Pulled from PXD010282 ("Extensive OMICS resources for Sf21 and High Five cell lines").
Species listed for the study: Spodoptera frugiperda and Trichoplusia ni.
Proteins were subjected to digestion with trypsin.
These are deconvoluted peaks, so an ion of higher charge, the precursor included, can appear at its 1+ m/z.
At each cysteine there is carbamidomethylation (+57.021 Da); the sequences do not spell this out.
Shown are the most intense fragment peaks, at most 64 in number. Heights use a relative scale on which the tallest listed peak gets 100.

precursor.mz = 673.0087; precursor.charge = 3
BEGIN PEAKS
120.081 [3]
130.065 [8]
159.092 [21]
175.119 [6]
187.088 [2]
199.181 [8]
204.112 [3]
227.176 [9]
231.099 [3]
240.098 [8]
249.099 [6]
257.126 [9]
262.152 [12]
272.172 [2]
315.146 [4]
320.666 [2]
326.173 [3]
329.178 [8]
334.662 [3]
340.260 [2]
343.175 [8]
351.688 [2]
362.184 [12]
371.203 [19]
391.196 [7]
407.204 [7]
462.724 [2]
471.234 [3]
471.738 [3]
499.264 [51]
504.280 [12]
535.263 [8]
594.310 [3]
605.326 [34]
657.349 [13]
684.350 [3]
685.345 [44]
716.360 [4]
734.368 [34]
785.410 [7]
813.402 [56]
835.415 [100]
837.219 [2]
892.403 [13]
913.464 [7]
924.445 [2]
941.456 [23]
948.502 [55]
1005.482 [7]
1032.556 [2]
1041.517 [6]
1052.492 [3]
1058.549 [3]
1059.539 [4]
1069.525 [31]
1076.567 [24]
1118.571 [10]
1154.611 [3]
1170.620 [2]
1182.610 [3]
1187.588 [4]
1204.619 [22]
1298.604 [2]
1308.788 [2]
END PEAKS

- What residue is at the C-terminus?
  Arginine, written R.

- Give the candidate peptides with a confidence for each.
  {"RVDQWQQQLTETLESR": "99%"}

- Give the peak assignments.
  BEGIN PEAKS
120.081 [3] b2-NH3^2+
130.065 [8] ?
159.092 [21] imm W
175.119 [6] y1
187.088 [2] ?
199.181 [8] ?
204.112 [3] ?
227.176 [9] ?
231.099 [3] int. TE
240.098 [8] ?
249.099 [6] ?
257.126 [9] int. QQ
262.152 [12] y2
272.172 [2] ?
315.146 [4] int. QW
320.666 [2] ?
326.173 [3] ?
329.178 [8] ?
334.662 [3] b5-NH3^2+
340.260 [2] ?
343.175 [8] b5^2+
351.688 [2] ?
362.184 [12] ?
371.203 [19] b3
391.196 [7] y3
407.204 [7] b6^2+
462.724 [2] b7-NH3^2+
471.234 [3] b7^2+
471.738 [3] b7^2+ iso1
499.264 [51] b4
504.280 [12] y4
535.263 [8] b8^2+
594.310 [3] ?
605.326 [34] y5
657.349 [13] a5
684.350 [3] ?
685.345 [44] b5
716.360 [4] y6-H2O
734.368 [34] y6
785.410 [7] a6
813.402 [56] b6
835.415 [100] y7
837.219 [2] ?
892.403 [13] ?
913.464 [7] a7
924.445 [2] b7-NH3
941.456 [23] b7
948.502 [55] y8
1005.482 [7] ?
1032.556 [2] ?
1041.517 [6] ?
1052.492 [3] b8-NH3
1058.549 [3] y9-H2O
1059.539 [4] y9-NH3
1069.525 [31] b8
1076.567 [24] y9
1118.571 [10] ?
1154.611 [3] a9
1170.620 [2] ?
1182.610 [3] b9
1187.588 [4] y10-NH3
1204.619 [22] y10
1298.604 [2] ?
1308.788 [2] ?
END PEAKS

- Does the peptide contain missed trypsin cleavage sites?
  Yes, 1; the enzyme did not cut after R1.

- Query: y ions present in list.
  y1, y2, y3, y4, y5, y6, y7, y8, y9 and y10.